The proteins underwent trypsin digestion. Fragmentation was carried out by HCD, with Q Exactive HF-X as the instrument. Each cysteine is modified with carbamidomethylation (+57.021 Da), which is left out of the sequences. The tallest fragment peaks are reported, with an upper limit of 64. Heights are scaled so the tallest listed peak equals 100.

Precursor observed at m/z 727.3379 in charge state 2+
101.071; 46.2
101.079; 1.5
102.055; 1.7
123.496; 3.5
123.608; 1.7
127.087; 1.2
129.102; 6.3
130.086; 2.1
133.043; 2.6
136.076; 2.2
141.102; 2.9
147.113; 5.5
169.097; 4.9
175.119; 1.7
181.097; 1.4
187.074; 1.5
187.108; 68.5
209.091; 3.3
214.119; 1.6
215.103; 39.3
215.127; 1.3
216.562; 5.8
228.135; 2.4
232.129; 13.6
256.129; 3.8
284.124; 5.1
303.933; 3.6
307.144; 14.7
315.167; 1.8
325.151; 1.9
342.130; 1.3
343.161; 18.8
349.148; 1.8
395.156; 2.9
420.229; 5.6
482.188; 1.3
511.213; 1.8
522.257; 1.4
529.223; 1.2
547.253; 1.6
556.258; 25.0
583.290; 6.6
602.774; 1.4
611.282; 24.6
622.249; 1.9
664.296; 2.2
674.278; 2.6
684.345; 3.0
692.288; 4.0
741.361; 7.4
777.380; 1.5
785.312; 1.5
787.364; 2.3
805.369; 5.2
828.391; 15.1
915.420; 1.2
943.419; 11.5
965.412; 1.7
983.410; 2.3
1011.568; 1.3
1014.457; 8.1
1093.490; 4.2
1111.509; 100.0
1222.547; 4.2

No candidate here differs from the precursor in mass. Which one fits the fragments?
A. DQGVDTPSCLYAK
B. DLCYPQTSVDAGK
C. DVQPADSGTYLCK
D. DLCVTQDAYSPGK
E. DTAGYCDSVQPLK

C, i.e. DVQPADSGTYLCK. Counting the matched b and y ions gives 2 for A, 2 for B, 13 for C, 1 for D and 1 for E.

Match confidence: 99%
Fragment ions: 101.071 is imm. Q, 129.102 is y1-H2O, 130.086 is y1-NH3, 133.043 is imm. C(cam), 136.076 is imm. Y, 141.102 is internal PA-CO, 147.113 is y1, 169.097 is internal PA, 187.108 is a2, 215.103 is b2, 228.135 is internal VQ, 284.124 is internal PAD, 307.144 is y2, 315.167 is a3, 325.151 is b3-H2O, 343.161 is b3, 420.229 is y3, 529.223 is internal PADSGT, 547.253 is y10-H2O++, 556.258 is y10++, 583.290 is y4, 611.282 is y11-H2O++, 684.345 is y5, 741.361 is y6, 828.391 is y7, 943.419 is y8, 1014.457 is y9, 1093.490 is y10-H2O, 1111.509 is y10, 1222.547 is y11-NH3